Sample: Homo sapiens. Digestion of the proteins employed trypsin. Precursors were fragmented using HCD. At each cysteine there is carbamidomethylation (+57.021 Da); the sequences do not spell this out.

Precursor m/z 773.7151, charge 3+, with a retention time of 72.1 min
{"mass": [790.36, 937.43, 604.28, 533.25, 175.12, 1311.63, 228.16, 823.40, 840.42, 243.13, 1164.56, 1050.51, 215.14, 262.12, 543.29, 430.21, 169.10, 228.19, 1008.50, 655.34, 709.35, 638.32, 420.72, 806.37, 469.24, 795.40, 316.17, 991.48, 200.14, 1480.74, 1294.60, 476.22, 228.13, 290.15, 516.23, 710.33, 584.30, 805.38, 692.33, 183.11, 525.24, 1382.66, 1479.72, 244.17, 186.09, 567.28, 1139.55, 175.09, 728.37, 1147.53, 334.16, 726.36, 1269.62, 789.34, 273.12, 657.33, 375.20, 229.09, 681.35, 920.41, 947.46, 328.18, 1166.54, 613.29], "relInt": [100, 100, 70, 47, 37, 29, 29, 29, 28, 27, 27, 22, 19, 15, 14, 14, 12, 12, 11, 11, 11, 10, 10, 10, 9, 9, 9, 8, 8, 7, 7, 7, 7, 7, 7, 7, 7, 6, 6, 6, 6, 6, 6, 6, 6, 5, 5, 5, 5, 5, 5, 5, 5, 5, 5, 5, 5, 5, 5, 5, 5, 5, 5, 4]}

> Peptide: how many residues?
Length: 20 residues.

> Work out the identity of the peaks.
mz,ion
169.10,internal PA
175.12,y1
186.09,internal NA
200.14,internal LN-CO
215.14,a2
228.13,internal LN
229.09,internal NN
243.13,b2
262.12,internal FN
273.12,y2-NH3
290.15,y2
316.17,internal PAF
334.16,internal FW
375.20,internal FNL
430.21,internal NPAF
476.22,y3
533.25,y4
543.29,internal PAFNL
567.28,b5-NH3
584.30,b5
604.28,y5
638.32,b6-NH3
655.34,b6
709.35,b7-NH3
790.36,y6
823.40,b8-NH3
840.42,b8
920.41,y7-NH3
937.43,y7
991.48,b10-NH3
1008.50,b10
1050.51,y8
1147.53,y9-NH3
1164.56,y9
1269.62,b12
1294.60,y10-NH3
1311.63,y10
1382.66,y11
1479.72,y12

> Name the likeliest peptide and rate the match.
LELNNAANPAFNLFWAGWDR
Posterior probability: 99%
Not ruled out: n/a

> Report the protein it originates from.
Protease 1 (P15636, Achromobacter lyticus), residues 322 to 341.

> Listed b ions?
b2, b5, b6, b8, b10 and b12.

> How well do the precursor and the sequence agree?
m/z (calc) = 773.7150; error = +0.1 ppm.